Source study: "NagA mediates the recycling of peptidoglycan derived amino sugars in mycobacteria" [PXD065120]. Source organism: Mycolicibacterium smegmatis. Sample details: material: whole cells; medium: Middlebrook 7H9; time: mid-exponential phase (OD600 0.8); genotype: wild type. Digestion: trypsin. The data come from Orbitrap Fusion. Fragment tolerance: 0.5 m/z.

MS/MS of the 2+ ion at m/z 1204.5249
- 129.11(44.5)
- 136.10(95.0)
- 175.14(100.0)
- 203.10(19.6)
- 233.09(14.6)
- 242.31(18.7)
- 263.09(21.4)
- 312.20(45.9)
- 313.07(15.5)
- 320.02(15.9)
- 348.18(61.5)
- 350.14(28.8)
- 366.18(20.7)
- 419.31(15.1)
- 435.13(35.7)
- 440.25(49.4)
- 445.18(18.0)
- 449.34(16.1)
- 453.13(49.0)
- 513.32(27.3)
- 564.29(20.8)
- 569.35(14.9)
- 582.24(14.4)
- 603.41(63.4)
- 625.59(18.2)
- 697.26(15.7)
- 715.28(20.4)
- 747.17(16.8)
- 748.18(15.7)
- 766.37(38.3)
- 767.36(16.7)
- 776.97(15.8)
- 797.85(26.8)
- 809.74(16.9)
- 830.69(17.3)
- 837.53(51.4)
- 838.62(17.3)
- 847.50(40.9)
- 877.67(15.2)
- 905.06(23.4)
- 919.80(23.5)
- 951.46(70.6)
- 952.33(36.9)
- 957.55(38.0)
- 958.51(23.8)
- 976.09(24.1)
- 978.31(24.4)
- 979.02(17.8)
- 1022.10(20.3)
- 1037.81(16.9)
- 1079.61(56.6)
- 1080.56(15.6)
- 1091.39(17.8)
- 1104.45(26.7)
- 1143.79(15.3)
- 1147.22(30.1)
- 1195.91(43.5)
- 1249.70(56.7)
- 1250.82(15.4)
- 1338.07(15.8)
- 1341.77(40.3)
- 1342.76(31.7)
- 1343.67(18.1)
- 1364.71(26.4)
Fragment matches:
mz,ion
175.14,y1
136.10,immonium Y
951.46,y7
603.41,y4
348.18,b3-H2O
1249.70,y10
1079.61,y8
837.53,y6
440.25,y3
453.13,b4
312.20,y2
1195.91,precursor-H2O 2+
847.50,y14 2+
766.37,y5
952.33,y7 isotope
435.13,b4-H2O
1147.22,y19 2+
797.85,y13 2+
1364.71,y11
905.06,y15 2+
366.18,b3
715.28,b6
1022.10,y17 2+
203.10,b2
625.59,y10 2+
838.62,y6 isotope
767.36,y5 isotope
697.26,b6-H2O
1080.56,y8 isotope
1250.82,y10 isotope
582.24,b5-H2O
Top hit: DSYSFDVDDDGLKNAYYQHR, high
Modifications: none
Calculated mass: 2407.0353 Da
Share of listed intensity explained: 63%
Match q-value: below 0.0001
Neutral mass: 2407.035 Da